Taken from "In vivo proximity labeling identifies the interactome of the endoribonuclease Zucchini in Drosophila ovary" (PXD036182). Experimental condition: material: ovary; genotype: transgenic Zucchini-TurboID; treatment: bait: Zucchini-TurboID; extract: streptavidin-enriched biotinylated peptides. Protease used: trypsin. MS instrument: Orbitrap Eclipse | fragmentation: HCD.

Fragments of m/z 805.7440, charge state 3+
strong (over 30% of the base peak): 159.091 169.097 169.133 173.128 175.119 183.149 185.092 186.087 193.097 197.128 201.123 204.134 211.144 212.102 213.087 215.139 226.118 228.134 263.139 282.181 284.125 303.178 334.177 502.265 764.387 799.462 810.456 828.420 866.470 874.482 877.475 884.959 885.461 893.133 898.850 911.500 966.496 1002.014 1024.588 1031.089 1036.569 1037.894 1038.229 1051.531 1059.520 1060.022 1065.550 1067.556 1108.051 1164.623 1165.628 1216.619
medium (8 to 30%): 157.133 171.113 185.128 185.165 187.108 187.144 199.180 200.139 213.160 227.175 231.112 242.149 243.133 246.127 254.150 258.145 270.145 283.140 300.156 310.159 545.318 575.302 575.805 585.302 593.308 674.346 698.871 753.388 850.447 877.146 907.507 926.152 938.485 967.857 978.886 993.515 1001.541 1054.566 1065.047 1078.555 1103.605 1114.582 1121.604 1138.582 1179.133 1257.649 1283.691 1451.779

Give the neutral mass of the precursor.
2414.210 Da, found by subtracting 1.00728 from the m/z and multiplying the difference by 3.

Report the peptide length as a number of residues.
The peptide has 21 residues.

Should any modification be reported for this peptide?
None to report.

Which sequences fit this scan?
ISPDAYIQMALQLAYYRDAGR
Estimated probability: 99%

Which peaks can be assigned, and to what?
173.128 is a2, 175.119 is y1, 201.123 is b2, 303.178 is y3, 698.871 is y12++, 764.387 is y13++, 828.420 is y14++, 884.959 is y15++, 885.461 is y15++ 13C, 966.496 is y16++, 1002.014 is y17++, 1059.520 is y18++, 1060.022 is y18++ 13C, 1108.051 is y19++

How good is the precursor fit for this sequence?
With a calculated m/z of 805.7424, the error comes to +2.0 ppm.

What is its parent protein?
carnitine O-palmitoyltransferase (whd, Q9V3K9), residues 561 to 581.

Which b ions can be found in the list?
b2.

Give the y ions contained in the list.
y1, y3, y12, y13, y14, y15, y16, y17, y18 and y19.